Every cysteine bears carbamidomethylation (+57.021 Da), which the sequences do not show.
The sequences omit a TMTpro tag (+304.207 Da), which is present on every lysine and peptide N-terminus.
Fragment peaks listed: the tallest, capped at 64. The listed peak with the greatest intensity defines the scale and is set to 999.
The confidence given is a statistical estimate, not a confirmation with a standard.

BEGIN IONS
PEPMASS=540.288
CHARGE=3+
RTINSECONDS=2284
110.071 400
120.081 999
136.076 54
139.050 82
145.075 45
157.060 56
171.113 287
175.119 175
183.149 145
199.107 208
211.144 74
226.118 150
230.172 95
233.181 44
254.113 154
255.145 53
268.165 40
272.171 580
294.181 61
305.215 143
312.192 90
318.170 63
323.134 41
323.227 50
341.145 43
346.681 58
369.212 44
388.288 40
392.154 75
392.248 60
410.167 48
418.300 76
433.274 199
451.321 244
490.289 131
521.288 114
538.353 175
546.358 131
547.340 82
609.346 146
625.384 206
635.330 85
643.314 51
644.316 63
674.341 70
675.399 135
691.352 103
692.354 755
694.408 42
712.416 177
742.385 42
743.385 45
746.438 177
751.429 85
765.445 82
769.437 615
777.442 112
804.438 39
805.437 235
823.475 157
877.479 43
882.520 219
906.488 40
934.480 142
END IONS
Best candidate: QLEAMVQQDPR [firm]
Mods: only the fixed ones
Molecular formula: C62[13C]7H116N18[15N]2O22S
Share of listed intensity explained: 18%
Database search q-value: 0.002
Source protein: Trafficking protein particle complex subunit 12 (TRAPPC12, Q8WVT3)
Measured neutral mass: 1617.842 Da
Residues the ladder does not order: Q7-D9
Peak assignments: y1 (175.119), y2-17 (255.145), y2 (272.171), tag ion (305.215), b1 (433.274), b2 (546.358), y5 (643.314), b3 (675.399), y6 (742.385), b4 (746.438), b5 (877.479)

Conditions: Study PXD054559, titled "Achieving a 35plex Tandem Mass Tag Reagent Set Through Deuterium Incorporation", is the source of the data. Material from Homo sapiens was analysed. The sample: material: cells. Digestion protease: trypsin. The data were collected using HCD fragmentation.